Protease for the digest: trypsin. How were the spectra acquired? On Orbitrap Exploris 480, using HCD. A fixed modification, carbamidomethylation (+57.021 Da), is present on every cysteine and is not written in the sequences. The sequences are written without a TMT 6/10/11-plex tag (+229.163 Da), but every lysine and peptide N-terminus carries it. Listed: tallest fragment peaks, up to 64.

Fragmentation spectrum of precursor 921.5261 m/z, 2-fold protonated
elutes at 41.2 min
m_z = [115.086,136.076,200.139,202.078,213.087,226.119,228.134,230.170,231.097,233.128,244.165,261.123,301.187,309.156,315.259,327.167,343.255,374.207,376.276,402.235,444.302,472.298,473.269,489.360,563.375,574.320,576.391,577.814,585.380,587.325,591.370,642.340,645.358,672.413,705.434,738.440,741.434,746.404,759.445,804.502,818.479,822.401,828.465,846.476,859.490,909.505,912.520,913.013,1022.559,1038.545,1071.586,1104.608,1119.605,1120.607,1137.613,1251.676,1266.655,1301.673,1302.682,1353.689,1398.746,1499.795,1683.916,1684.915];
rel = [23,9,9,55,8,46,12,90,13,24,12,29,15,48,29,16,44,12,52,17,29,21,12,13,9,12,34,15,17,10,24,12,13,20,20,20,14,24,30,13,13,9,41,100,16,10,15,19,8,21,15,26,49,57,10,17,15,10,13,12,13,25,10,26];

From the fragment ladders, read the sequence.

The 2+ precursor ion, m/z 921.5261, has neutral mass 1841.038 Da.

Reading the y ions from the C-terminus, with water plus a proton (19.018) as the start:
y1 376.276: +357.258 = K(+229.16)
y2 489.360: +113.084 = L/I
y3 576.391: +87.031 = S
y4 705.434: +129.043 = E
y5 804.502: +99.068 = V
y? 1104.608: +300.106 = tentatively H + Y, or N + W, order unknown
y? 1251.676: +147.068 = F
y? 1398.746: +147.070 = F
y? 1499.795: +101.049 = T
Step from the final y ion to the whole peptide (MH+): 342.25 = L/I with the terminal +229.16

b series from the N-terminal end, starting value H+ (1.007):
b1 343.255: +342.248 = L/I with the terminal +229.16
b2 444.302: +101.047 = T
b3 591.370: +147.068 = F
b4 738.440: +147.070 = F
b6 909.505: +171.065 = tentatively G + N, order unknown
b7 1038.545: +129.040 = E
b8 1137.613: +99.068 = V
b9 1266.655: +129.042 = E
b10 1353.689: +87.034 = S
End of the b ladder to MH+ - H2O: 470.35 = tentatively K(+229.16) + L/I, order unknown

Sequence with mass gaps: LTFF<gap 171.065>EVESLK. L is written for L/I.

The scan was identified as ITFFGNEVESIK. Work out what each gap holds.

GN weighs 171.064, for the gap of 171.065.
Total: 1841.034 Da calculated, 1841.038 Da from the precursor.

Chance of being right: 99%
Labelled peaks: y1 at 376.276; y2 at 489.360; y3 at 576.391; y4 at 705.434; y5 at 804.502; y8 at 1104.608; y9 at 1251.676; y10 at 1398.746; y11 at 1499.795; b1 at 343.255; b2 at 444.302; b3 at 591.370; b4 at 738.440; b6 at 909.505; b7 at 1038.545; b8 at 1137.613; b9 at 1266.655; b10 at 1353.689; b8-H2O at 1119.605; a1 at 315.259; a3 at 563.375; p-H2O^2+ at 912.520; p-NH3^2+ at 913.013; intact tag at 230.170; b8-H2O 13C at 1120.607